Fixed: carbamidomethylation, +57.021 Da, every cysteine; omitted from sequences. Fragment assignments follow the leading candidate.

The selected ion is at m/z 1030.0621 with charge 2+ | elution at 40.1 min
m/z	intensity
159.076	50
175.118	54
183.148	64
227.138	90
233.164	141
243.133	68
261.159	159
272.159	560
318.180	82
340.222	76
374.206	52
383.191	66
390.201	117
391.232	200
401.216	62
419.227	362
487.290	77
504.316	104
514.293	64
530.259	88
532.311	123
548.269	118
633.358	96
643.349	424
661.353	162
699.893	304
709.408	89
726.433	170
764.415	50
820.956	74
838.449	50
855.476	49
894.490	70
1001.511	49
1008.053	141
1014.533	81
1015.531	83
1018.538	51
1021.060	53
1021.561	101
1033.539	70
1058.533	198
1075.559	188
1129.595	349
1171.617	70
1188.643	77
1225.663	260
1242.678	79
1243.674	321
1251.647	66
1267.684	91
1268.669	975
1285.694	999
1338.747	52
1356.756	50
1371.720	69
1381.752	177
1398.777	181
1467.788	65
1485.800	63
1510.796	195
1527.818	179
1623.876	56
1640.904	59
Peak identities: 175.118 [y1 +R], 726.433 [y6], 855.476 [y7 +E], 1018.538 [y8 +Y], 1075.559 [y9 +G], 1188.643 [y10 +I], 1285.694 [y11 +P], 643.349 [y11²⁺], 1398.777 [y12 +L], 699.893 [y12²⁺], 1527.818 [y13 +E], 764.415 [y13²⁺], 1640.904 [y14 +I], 820.956 [y14²⁺], 159.076 [b2 +TG], 272.159 [b3 +L], 419.227 [b4 +F], 532.311 [b5 +I], 661.353 [b6 +E], 894.490 [b16²⁺], 709.408 [y6-NH3], 838.449 [y7-NH3], 1001.511 [y8-NH3], 1058.533 [y9-NH3], 1171.617 [y10-NH3], 1267.684 [y11-H2O], 1268.669 [y11-NH3], 1381.752 [y12-NH3], 1510.796 [y13-NH3], 1623.876 [y14-NH3], 401.216 [b4-H2O], 391.232 [a4], 504.316 [a5], 633.358 [a6], 1021.060 [precursor-H2O²⁺], 1021.561 [precursor-NH3²⁺], 233.164 [LF-CO internal], 243.133 [IE internal], 261.159 [LF internal], 318.180 [GLF internal], 390.201 [FIE internal]
Best hit: TGLFIELPIGYEAQVRPR
Confidence: near certain, 99%
Modifications: none
Chemical formula: C95H151N25O26
Monoisotopic mass: 2058.1262 Da
Explained intensity: 75%
Bond coverage: 13 of 17
Source protein: Deoxyuridine 5'-triphosphate nucleotidohydrolase (dut, A5FL22)
Taxon: Flavobacterium johnsoniae
Measured neutral mass: 2058.110 Da

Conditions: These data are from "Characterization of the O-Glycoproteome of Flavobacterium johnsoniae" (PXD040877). Biological source: Flavobacterium johnsoniae UW101. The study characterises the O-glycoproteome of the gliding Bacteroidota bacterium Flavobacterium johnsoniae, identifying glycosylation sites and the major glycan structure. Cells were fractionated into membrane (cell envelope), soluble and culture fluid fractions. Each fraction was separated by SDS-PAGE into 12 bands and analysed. Digest: trypsin. Analysis was carried out on Orbitrap Fusion Lumos.